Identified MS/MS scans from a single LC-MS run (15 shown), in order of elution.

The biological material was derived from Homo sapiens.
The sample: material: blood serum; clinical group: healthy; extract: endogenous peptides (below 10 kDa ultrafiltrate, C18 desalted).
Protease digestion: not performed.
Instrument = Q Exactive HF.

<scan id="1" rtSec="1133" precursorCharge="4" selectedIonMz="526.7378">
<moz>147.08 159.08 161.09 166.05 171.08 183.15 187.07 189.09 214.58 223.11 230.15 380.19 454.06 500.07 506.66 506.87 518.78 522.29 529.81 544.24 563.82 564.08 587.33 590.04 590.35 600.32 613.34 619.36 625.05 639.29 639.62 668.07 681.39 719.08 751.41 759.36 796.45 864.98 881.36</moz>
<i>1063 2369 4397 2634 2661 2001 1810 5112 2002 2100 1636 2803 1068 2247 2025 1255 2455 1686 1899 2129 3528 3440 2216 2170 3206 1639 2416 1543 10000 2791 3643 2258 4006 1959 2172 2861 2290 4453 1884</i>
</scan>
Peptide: STSYNRGDSTFESKSYKM[Oxidation] (fairly confident)
Modifications: oxidation on M18
Protein: Fibrinogen alpha chain (FGA, P02671)
Order taken from the database: S1-T2, S3-E12, S13-K14, S15-K17
Annotation: 166.05 [y1] | 544.24 [y4] | 759.36 [y6] | 380.19 [y6 2+] | 639.29 [y16 3+] | 189.09 [b2] | 230.15 [y2-CH4SO] | 161.09 [a2] | 639.62 [y16 3+ isotope]

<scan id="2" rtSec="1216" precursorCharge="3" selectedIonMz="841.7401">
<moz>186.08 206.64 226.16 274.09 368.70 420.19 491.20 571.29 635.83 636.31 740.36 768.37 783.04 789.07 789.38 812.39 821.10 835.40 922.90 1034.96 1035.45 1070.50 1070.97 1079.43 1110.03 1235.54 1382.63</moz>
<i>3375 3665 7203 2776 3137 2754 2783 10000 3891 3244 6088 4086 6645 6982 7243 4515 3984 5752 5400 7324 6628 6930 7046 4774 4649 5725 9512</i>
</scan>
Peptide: TGPKASHGYGGKFGVEQDRMDKSA (fairly confident)
Modifications: none
Protein: Src substrate cortactin (CTTN, Q14247)
Order taken from the database: T1-K4, S6-H7, Y9-K12, G14-V15, E16-M20, K22-A24
Annotation: 420.19 [y4] | 1079.43 [y9] | 1235.54 [y11] | 1382.63 [y12] | 922.90 [y17 2+] | 1034.96 [y19 2+] | 1070.50 [y20 2+] | 368.70 [b8 2+] | 571.29 [b12 2+] | 1110.03 [b21 2+] | 635.83 [b13-H2O 2+] | 636.31 [b13-NH3 2+] | 226.16 [int. PK] | 1035.45 [y19 2+ isotope]

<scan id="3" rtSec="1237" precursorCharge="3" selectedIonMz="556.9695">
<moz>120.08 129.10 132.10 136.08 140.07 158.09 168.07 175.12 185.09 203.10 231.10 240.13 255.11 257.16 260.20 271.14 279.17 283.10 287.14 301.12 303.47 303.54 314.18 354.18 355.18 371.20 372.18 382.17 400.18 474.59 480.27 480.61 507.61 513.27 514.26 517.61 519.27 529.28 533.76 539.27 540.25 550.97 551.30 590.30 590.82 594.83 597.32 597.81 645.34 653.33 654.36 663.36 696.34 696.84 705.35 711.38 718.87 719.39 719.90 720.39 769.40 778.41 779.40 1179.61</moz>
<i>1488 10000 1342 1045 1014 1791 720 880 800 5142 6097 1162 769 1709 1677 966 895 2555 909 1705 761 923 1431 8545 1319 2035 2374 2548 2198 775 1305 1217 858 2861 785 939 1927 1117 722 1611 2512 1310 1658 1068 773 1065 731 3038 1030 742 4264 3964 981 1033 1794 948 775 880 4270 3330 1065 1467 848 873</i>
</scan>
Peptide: TELHERLAKDSEKL (confident)
Modifications: none
Protein: Apolipoprotein A-IV (APOA4, P06727)
Order taken from the database: T1-E2, E5-A8, K9-D10, S11-E12
Annotation: 132.10 [y1] | 260.20 [y2] | 719.39 [y6] | 594.83 [y10 2+] | 663.36 [y11 2+] | 719.90 [y12 2+] | 480.27 [y12 3+] | 231.10 [b2] | 597.32 [b10 2+] | 705.35 [b12 2+] | 769.40 [b13 2+] | 654.36 [y11-H2O 2+] | 696.34 [b12-H2O 2+] | 696.84 [b12-NH3 2+] | 203.10 [a2] | 550.97 [precursor-H2O 3+] | 551.30 [precursor-NH3 3+] | 480.61 [y12 3+ isotope]

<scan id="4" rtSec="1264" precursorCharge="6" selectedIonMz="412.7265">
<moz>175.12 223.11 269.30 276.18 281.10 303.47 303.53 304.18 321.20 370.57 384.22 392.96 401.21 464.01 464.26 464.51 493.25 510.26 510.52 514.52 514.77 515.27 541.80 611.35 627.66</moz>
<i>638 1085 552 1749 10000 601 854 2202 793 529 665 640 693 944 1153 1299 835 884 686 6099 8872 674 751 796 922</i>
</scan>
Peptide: RFISDQSRRKDLSDRPLPER (fairly confident)
Modifications: none
Protein: Spexin (SPX, Q9BT56)
Order taken from the database: R1-F2, I3-D11, L12-D14, P16-L17, P18-E19
Annotation: 175.12 [y1] | 401.21 [y3] | 611.35 [y5] | 384.22 [y6 2+] | 541.80 [y9 2+] | 304.18 [b2] | 276.18 [a2]

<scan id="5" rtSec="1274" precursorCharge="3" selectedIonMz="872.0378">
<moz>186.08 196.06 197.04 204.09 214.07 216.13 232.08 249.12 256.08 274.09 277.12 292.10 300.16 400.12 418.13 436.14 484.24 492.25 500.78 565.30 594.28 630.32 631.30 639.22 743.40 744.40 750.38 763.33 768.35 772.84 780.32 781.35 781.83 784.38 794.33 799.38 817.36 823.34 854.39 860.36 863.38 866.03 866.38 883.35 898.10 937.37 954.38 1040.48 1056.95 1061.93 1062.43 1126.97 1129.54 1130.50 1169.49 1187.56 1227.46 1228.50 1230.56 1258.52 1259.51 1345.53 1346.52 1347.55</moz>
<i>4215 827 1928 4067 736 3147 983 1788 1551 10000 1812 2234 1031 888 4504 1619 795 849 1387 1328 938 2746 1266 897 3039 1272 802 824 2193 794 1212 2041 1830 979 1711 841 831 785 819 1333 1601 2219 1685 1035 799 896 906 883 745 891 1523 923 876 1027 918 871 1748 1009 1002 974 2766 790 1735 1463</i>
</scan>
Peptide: FESKSYKMADEAGSEADHEGTHST (fairly confident)
Modifications: none
Protein: Fibrinogen alpha chain (FGA, P02671)
Order taken from the database: F1-E2, S3-K4, S5-D10, E11-A12, G13-E15, H18-E19, G20-T24
Annotation: 768.35 [y7] | 883.35 [y8] | 954.38 [y9] | 1227.46 [y12] | 1061.93 [y20 2+] | 1169.49 [y22 2+] | 277.12 [b2] | 492.25 [b4] | 1187.56 [b10] | 594.28 [b10 2+] | 866.38 [b16 2+] | 1056.95 [b19 2+] | 1126.97 [b21-H2O 2+] | 249.12 [a2] | 866.03 [precursor-H2O 3+] | 1062.43 [y20 2+ isotope]

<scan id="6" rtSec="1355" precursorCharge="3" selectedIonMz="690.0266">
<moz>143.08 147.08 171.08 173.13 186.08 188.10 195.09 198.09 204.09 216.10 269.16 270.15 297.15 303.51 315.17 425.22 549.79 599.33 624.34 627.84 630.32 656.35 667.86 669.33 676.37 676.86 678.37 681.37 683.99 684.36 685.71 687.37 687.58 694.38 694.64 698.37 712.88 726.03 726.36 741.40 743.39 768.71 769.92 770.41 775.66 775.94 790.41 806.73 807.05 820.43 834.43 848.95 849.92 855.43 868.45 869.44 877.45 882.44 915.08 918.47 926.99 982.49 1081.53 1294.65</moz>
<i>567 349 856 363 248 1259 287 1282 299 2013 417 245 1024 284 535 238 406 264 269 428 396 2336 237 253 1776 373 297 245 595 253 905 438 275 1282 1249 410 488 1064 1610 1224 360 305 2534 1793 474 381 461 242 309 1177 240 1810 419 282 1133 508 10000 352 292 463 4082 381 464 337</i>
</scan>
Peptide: NTVGGTGGIGGVGGTGGVGNRAPR (fairly confident)
Modifications: none
Protein: Multimerin-1 (MMRN1, Q13201)
Order taken from the database: N1-T2, G13-R24
Annotation: 549.79 [y12 2+] | 599.33 [y13 2+] | 627.84 [y14 2+] | 656.35 [y15 2+] | 712.88 [y16 2+] | 741.40 [y17 2+] | 769.92 [y18 2+] | 820.43 [y19 2+] | 848.95 [y20 2+] | 877.45 [y21 2+] | 926.99 [y22 2+] | 216.10 [b2] | 315.17 [b3] | 1081.53 [y12-NH3] | 1294.65 [y15-NH3] | 868.45 [y21-H2O 2+] | 918.47 [y22-NH3 2+] | 198.09 [b2-H2O] | 297.15 [b3-H2O] | 188.10 [a2] | 684.36 [precursor-NH3 3+] | 770.41 [y18 2+ isotope]

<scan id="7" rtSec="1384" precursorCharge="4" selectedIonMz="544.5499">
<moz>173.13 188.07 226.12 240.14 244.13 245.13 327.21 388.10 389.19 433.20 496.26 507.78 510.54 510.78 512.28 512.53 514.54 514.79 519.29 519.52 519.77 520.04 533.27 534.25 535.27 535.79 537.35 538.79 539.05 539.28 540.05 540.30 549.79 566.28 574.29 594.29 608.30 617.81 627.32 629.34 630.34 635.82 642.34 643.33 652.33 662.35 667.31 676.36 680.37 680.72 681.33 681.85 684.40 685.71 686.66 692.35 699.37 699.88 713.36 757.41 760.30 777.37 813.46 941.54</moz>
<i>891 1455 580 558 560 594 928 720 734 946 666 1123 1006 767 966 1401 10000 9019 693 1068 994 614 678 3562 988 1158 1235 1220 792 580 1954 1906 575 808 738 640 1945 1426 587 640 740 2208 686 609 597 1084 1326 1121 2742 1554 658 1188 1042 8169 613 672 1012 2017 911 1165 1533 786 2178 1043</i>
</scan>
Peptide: GLRPLFEKKSLEDKTERE (confident)
Modifications: none
Protein: Prothrombin (F2, P00734)
Order taken from the database: G1-R3, P4-L5, K9-E12, E16-E18
Annotation: 433.20 [y3] | 534.25 [y4] | 662.35 [y5] | 777.37 [y6] | 389.19 [y6 2+] | 617.81 [y10 2+] | 681.85 [y11 2+] | 327.21 [b3] | 537.35 [b5] | 684.40 [b6] | 813.46 [b7] | 941.54 [b8] | 757.41 [b13 2+] | 540.05 [precursor-H2O 4+] | 540.30 [precursor-NH3 4+]

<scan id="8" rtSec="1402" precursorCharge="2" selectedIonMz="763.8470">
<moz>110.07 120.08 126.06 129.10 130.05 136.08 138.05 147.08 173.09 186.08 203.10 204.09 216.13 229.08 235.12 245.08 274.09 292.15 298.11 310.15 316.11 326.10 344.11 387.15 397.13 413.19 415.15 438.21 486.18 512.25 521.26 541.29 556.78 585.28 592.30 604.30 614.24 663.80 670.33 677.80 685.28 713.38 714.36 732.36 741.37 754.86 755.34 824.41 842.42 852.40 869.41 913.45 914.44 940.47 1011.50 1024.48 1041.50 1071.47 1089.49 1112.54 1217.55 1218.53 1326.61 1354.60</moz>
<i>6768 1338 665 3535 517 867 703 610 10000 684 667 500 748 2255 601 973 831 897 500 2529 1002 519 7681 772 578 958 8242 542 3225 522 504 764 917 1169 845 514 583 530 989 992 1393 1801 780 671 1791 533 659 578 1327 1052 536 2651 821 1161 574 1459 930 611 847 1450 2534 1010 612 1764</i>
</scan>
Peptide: [Acetyl]-GEDAAQAEKFQHPG (confident)
Modifications: acetylation on the N-terminus
Protein: Caveolae-associated protein 2 (CAVIN2, O95810)
Order taken from the database: G1-E2, P13-G14
Annotation: 173.09 [y2] | 310.15 [y3] | 438.21 [y4] | 585.28 [y5] | 713.38 [y6] | 842.42 [y7] | 913.45 [y8] | 1041.50 [y9] | 521.26 [y9 2+] | 1112.54 [y10] | 556.78 [y10 2+] | 592.30 [y11 2+] | 229.08 [b2] | 344.11 [b3] | 415.15 [b4] | 486.18 [b5] | 614.24 [b6] | 685.28 [b7] | 1089.49 [b10] | 1217.55 [b11] | 1354.60 [b12] | 677.80 [b12 2+] | 292.15 [y3-H2O] | 824.41 [y7-H2O] | 413.19 [y7-NH3 2+] | 1024.48 [y9-NH3] | 512.25 [y9-H2O 2+] | 326.10 [b3-H2O] | 397.13 [b4-H2O] | 1071.47 [b10-H2O] | 316.11 [a3] | 387.15 [a4] | 1326.61 [a12] | 755.34 [precursor-NH3 2+] | 235.12 [int. HP] | 245.08 [int. ED] | 541.29 [int. KFQH] | 110.07 [immonium H] | 120.08 [immonium F]

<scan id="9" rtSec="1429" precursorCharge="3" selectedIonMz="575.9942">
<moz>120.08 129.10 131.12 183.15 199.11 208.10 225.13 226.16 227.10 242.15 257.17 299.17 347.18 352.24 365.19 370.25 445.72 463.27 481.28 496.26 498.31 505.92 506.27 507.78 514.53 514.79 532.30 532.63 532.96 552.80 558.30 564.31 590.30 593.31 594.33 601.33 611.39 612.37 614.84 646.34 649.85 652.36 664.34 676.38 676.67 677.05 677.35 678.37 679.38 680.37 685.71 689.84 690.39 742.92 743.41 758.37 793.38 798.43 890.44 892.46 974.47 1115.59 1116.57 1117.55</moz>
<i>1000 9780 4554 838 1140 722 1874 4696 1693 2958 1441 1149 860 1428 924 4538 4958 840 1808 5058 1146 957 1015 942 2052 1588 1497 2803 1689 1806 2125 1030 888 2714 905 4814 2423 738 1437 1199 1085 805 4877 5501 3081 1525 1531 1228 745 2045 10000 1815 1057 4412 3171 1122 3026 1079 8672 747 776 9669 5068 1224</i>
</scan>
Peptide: LQGAKIPKPEASFSPR (confident)
Modifications: none
Protein: Inter-alpha-trypsin inhibitor heavy chain H4 (ITIH4, Q14624)
Order taken from the database: L1-Q2, A4-K5, P7-K8, F13-R16
Annotation: 506.27 [y4] | 593.31 [y5] | 664.34 [y6] | 793.38 [y7] | 890.44 [y8] | 445.72 [y8 2+] | 1115.59 [y10] | 558.30 [y10 2+] | 614.84 [y11 2+] | 742.92 [y14 2+] | 242.15 [b2] | 299.17 [b3] | 498.31 [b5] | 611.39 [b6] | 646.34 [y6-H2O] | 798.43 [y15-NH3 2+] | 225.13 [b2-NH3] | 481.28 [b5-NH3] | 257.17 [int. GAK] | 370.25 [int. GAKI] | 120.08 [immonium F] | 743.41 [y14 2+ isotope] | 1116.57 [y10 isotope]

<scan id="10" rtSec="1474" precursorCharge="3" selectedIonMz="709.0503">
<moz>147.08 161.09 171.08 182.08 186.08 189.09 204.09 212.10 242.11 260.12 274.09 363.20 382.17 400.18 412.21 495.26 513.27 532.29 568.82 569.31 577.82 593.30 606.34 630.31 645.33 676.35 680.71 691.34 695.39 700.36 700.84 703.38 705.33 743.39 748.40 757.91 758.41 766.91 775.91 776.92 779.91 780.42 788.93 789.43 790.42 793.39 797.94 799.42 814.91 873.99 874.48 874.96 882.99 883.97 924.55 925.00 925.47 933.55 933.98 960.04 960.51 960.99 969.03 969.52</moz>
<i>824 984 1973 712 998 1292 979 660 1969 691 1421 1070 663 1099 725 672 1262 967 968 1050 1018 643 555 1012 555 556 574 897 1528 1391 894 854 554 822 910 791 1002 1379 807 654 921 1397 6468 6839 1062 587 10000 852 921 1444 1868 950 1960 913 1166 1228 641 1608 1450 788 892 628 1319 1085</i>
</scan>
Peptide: TSATGLPTLEPAPVRRDRST (fairly confident)
Modifications: none
Protein: cGMP-inhibited 3',5'-cyclic phosphodiesterase 3A (PDE3A, Q14432)
Order taken from the database: T1-S2, G5-L6, P7-E10, P11-V14, R15-D17, S19-T20
Annotation: 363.20 [y3] | 790.42 [y6] | 577.82 [y10 2+] | 797.94 [y14 2+] | 882.99 [y16 2+] | 969.03 [y18 2+] | 189.09 [b2] | 260.12 [b3] | 960.04 [b18 2+] | 969.52 [y8-NH3] | 568.82 [y10-H2O 2+] | 569.31 [y10-NH3 2+] | 788.93 [y14-H2O 2+] | 789.43 [y14-NH3 2+] | 873.99 [y16-H2O 2+] | 874.48 [y16-NH3 2+] | 925.00 [y17-NH3 2+] | 960.51 [y18-NH3 2+] | 171.08 [b2-H2O] | 242.11 [b3-H2O] | 400.18 [b5-H2O] | 513.27 [b6-H2O] | 161.09 [a2] | 703.38 [precursor-NH3 3+] | 874.96 [y16-NH3 2+ isotope] | 960.99 [y18-NH3 2+ isotope]

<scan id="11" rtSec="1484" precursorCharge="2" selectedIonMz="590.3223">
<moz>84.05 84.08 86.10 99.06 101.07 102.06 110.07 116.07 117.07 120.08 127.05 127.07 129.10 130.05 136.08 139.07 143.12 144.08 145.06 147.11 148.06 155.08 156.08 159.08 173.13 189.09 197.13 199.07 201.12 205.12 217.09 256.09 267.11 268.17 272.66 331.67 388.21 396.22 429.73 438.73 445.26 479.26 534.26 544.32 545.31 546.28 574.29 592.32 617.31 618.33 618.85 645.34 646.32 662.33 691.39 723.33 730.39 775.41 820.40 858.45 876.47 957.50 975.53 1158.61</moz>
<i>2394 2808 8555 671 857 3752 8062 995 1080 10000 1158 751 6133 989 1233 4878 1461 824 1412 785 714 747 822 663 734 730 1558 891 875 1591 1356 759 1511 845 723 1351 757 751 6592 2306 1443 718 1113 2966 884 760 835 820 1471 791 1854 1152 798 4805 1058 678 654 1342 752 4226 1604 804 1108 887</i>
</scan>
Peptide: HEPVAGAITVVS (confident)
Modifications: none
Protein: Leucine-rich repeat flightless-interacting protein 2 (LRRFIP2, Q9Y608)
Order taken from the database: H1-E2, P3-A5, G6-A7, V11-S12
Annotation: 205.12 [y2] | 267.11 [b2] | 534.26 [b5] | 662.33 [b7] | 331.67 [b7 2+] | 775.41 [b8] | 388.21 [b8 2+] | 876.47 [b9] | 438.73 [b9 2+] | 975.53 [b10] | 858.45 [b9-H2O] | 429.73 [b9-H2O 2+] | 957.50 [b10-H2O] | 479.26 [b10-H2O 2+] | 268.17 [int. PVA] | 396.22 [int. PVAGA] | 84.05 [immonium E-H2O] | 86.10 [immonium L/I] | 102.06 [immonium E] | 110.07 [immonium H]

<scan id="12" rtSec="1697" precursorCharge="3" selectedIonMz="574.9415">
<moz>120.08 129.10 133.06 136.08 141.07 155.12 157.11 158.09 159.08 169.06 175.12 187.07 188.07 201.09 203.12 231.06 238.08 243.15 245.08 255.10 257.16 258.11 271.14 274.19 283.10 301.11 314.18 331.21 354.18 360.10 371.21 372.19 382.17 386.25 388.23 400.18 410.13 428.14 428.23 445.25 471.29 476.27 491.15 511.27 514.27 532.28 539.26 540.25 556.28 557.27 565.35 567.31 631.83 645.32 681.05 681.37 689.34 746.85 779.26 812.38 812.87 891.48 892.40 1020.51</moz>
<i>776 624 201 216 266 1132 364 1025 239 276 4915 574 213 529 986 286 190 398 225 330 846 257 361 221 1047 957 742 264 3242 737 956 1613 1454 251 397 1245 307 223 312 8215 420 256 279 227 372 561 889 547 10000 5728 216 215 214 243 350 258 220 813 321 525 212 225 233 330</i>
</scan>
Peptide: VMDDEIESEAKKESL (fairly confident)
Modifications: none
Protein: Nexilin (NEXN, Q0ZGT2)
Order taken from the database: S8-K11, K12-L15
Annotation: 476.27 [y4] | 891.48 [y8] | 1020.51 [y9] | 567.31 [y10 2+] | 631.83 [y11 2+] | 689.34 [y12 2+] | 746.85 [y13 2+] | 812.38 [y14 2+] | 203.12 [a2] | 812.87 [y14 2+ isotope]

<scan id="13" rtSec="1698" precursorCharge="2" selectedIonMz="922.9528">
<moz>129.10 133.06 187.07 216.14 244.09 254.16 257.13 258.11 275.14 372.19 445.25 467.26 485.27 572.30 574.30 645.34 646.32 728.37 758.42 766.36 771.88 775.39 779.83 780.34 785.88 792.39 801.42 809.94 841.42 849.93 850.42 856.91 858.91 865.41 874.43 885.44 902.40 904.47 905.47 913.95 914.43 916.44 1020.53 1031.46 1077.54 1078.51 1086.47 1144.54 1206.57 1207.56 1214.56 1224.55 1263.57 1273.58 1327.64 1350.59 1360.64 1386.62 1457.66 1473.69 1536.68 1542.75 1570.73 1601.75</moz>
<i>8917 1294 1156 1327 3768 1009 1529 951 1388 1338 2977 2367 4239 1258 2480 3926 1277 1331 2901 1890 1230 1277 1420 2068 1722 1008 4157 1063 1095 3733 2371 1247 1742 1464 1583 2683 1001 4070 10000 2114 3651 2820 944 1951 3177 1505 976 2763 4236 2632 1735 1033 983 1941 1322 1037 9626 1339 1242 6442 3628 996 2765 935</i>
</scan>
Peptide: DQKLSELDDRADALQAG (confident)
Modifications: none
Order taken from the database: none
Annotation: 275.14 [y3] | 574.30 [y6] | 645.34 [y7] | 801.42 [y8] | 916.44 [y9] | 1031.46 [y10] | 1144.54 [y11] | 1273.58 [y12] | 1360.64 [y13] | 1473.69 [y14] | 1601.75 [y15] | 865.41 [y16 2+] | 244.09 [b2] | 372.19 [b3] | 485.27 [b4] | 572.30 [b5] | 1386.62 [b12] | 1457.66 [b13] | 1570.73 [b14] | 785.88 [b14 2+] | 849.93 [b15 2+] | 885.44 [b16 2+] | 257.13 [y3-H2O] | 258.11 [y3-NH3] | 728.37 [y14-H2O 2+] | 792.39 [y15-H2O 2+] | 856.91 [y16-NH3 2+] | 467.26 [b4-H2O] | 841.42 [b15-NH3 2+] | 1542.75 [a14] | 913.95 [precursor-H2O 2+] | 914.43 [precursor-NH3 2+] | 187.07 [int. AD]

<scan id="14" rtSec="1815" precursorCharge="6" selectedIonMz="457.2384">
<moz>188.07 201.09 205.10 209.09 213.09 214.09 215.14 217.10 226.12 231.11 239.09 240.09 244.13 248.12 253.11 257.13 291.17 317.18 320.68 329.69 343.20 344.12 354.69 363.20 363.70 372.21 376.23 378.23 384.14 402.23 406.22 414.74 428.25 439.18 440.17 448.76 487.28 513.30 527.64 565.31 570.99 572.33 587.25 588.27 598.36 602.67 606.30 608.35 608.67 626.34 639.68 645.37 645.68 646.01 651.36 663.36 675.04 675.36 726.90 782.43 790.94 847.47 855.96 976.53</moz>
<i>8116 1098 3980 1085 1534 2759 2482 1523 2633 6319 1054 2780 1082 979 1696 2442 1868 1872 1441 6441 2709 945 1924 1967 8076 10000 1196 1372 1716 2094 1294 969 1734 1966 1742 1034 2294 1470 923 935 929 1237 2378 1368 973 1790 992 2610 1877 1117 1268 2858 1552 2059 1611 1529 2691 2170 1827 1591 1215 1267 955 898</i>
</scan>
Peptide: [Acetyl]-SDKPDMAEIEKFDKSKLKKTETQ (fairly confident)
Modifications: acetylation on the N-terminus
Protein: Thymosin beta-4 (TMSB4X, P62328)
Order taken from the database: S1-M6, I9-E10, F12-K16, L17-K18, K19-E21, T22-Q23
Annotation: 248.12 [y2] | 606.30 [y5] | 847.47 [y7] | 726.90 [y12 2+] | 790.94 [y13 2+] | 527.64 [y13 3+] | 608.35 [y15 3+] | 976.53 [y16 2+] | 651.36 [y16 3+] | 675.04 [y17 3+] | 588.27 [y5-H2O] | 782.43 [y13-NH3 2+] | 608.67 [y15 3+ isotope]

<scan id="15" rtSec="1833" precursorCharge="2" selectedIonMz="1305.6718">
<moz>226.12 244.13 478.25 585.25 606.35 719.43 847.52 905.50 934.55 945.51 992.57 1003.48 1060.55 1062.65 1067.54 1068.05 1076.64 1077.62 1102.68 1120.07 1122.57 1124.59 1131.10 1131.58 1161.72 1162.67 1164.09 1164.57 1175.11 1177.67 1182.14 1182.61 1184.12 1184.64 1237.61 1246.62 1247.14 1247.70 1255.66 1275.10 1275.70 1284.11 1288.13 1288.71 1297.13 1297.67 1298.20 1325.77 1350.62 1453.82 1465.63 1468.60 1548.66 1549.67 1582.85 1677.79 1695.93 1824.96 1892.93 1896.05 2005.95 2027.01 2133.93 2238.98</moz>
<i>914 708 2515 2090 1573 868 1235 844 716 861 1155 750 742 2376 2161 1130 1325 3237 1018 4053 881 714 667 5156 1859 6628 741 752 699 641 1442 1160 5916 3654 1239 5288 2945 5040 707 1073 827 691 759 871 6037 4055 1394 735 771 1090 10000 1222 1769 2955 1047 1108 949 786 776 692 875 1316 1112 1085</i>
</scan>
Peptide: [Acetyl]-SDKPDMAEIEKFDKSKLKKTET (fairly confident)
Modifications: acetylation on the N-terminus
Protein: Thymosin beta-4 (TMSB4X, P62328)
Order taken from the database: S1-D5, M6-F12, T20-T22
Annotation: 478.25 [y4] | 606.35 [y5] | 719.43 [y6] | 847.52 [y7] | 934.55 [y8] | 1062.65 [y9] | 1177.67 [y10] | 585.25 [b5] | 1548.66 [b13] | 1131.10 [b19 2+] | 1175.11 [y20-NH3 2+] | 1122.57 [b19-NH3 2+] | 1237.61 [b21-NH3 2+] | 1297.13 [precursor-NH3 2+] | 1549.67 [b13 isotope]